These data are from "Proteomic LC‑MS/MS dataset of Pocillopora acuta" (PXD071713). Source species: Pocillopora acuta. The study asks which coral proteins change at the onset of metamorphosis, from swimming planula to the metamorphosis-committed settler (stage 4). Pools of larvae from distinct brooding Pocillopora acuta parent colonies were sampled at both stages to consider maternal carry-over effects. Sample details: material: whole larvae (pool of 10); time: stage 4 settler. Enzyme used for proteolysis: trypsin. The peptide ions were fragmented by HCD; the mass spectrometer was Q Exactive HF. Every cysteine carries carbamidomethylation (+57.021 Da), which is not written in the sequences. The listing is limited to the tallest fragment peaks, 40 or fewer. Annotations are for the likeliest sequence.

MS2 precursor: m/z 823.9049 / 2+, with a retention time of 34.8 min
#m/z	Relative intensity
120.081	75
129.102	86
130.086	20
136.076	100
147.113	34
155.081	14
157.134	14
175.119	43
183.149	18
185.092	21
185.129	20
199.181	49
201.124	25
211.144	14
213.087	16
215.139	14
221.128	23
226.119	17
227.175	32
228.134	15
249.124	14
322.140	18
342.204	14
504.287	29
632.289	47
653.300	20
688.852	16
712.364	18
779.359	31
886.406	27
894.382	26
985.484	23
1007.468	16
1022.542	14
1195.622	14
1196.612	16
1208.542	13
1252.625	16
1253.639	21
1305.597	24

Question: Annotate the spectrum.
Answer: 120.081: immonium F | 129.102: y1-H2O | 130.086: y1-NH3 | 147.113: y1 | 199.181: a2 | 227.175: b2 | 342.204: b3 | 632.289: y6 | 653.300: y12++ | 779.359: y7 | 894.382: y8 | 1007.468: y9 | 1208.542: y11 | 1305.597: y12

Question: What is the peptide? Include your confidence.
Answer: LLDPSNLDFPADSDK - probable

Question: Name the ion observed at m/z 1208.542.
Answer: Peak m/z 1208.542 -> y11: the last 11 residues (SNLDFPADSDK), charge 1+.

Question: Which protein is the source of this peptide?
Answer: Peptidylglycine monooxygenase (pdam_00000832, A0A3M6TVA5, Pocillopora damicornis), residues 337 to 351; number of other genes with the same peptide: 1.

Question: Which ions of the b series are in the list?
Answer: b2 and b3.

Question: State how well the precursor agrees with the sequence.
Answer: theoretical_mz=823.8990; error=+7.1 ppm.